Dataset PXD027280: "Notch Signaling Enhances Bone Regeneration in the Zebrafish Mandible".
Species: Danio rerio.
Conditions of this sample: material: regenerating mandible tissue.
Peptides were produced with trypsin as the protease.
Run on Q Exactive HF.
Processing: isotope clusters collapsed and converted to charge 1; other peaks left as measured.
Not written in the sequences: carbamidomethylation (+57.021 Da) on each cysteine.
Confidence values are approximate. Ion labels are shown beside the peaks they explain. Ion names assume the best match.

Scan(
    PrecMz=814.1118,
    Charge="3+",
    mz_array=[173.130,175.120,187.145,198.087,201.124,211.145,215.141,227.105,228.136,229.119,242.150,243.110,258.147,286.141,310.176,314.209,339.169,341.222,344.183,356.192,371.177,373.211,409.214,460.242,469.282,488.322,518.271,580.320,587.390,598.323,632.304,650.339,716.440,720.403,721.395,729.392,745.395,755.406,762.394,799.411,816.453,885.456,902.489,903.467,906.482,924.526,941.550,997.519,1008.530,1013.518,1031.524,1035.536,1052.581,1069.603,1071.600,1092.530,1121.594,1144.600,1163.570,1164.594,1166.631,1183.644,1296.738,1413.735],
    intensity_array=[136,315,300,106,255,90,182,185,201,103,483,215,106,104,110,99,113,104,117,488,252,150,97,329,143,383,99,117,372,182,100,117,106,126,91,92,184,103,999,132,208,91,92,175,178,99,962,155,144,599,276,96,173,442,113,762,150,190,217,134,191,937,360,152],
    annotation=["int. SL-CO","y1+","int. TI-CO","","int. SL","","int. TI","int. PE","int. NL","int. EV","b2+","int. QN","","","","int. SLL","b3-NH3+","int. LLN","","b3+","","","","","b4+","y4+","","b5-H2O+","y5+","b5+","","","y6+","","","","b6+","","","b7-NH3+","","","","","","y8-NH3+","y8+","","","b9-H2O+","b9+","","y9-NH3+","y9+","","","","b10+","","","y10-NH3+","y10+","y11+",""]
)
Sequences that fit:
#1 LQNLEFAQSLLNQQPEVTIVR	98%
PTMs: none | Elemental formula: C108H178N30O34 | Calculated mass: 2439.3122 Da | Precursor mass error: +0.6 ppm | Matched intensity: 61% | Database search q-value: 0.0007 | Protein match: Periplakin isoform X1 (ppl, A0AC58IPA3) | Organism: Danio rerio | Precursor neutral mass: 2439.314 Da | Residues whose order the peaks leave open: L1-Q2, A7-S9, Q14-P15, T18-V20